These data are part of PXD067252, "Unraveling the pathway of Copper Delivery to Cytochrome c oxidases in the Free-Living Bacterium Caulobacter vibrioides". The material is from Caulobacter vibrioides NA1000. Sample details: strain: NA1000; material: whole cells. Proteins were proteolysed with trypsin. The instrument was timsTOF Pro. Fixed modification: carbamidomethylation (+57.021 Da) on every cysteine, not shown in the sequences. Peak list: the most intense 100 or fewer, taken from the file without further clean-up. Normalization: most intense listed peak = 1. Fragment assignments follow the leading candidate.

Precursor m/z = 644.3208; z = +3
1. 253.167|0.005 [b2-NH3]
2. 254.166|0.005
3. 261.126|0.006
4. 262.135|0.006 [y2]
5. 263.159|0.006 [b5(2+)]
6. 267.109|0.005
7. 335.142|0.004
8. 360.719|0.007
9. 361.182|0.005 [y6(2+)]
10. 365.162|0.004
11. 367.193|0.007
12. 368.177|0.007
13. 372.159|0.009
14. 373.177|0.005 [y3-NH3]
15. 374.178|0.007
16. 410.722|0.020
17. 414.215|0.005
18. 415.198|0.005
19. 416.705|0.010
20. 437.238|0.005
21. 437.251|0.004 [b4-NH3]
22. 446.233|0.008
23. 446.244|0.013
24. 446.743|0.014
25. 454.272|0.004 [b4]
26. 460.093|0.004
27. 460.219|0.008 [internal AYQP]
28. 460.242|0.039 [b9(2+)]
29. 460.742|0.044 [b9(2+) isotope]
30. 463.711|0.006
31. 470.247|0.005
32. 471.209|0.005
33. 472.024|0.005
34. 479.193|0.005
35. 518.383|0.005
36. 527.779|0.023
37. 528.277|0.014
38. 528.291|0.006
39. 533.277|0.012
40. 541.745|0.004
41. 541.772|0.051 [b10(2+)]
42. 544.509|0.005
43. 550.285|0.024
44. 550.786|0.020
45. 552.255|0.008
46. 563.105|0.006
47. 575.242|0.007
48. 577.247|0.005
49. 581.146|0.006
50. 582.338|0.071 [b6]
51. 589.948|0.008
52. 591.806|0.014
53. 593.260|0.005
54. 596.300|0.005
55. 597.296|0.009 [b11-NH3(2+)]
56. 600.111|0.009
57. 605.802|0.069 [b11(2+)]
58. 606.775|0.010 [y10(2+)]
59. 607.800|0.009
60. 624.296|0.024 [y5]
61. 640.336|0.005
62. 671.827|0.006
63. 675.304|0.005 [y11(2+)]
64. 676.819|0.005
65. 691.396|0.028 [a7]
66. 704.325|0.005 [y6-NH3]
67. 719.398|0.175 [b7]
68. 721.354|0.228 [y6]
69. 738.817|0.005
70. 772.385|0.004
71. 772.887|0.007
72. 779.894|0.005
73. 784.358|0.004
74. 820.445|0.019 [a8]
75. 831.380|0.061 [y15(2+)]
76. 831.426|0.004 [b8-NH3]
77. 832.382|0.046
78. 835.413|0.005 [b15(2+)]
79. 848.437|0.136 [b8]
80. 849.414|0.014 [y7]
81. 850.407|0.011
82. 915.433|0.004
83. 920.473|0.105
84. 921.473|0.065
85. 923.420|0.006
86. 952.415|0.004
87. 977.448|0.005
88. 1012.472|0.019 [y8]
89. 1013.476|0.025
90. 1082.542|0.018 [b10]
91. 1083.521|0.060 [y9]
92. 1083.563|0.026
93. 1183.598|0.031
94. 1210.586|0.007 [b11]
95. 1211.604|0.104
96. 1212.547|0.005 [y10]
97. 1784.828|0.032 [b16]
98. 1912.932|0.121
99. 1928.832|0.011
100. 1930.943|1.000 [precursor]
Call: LRPSAGHEAYQPYAQDK - 99%
Calculated mass: 1929.9333 Da
Precursor mass error: +3.7 ppm
Bond coverage: 12 of 16
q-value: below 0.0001
Stretches of unproven order: L1-R2, P3-S4, Y13-Q15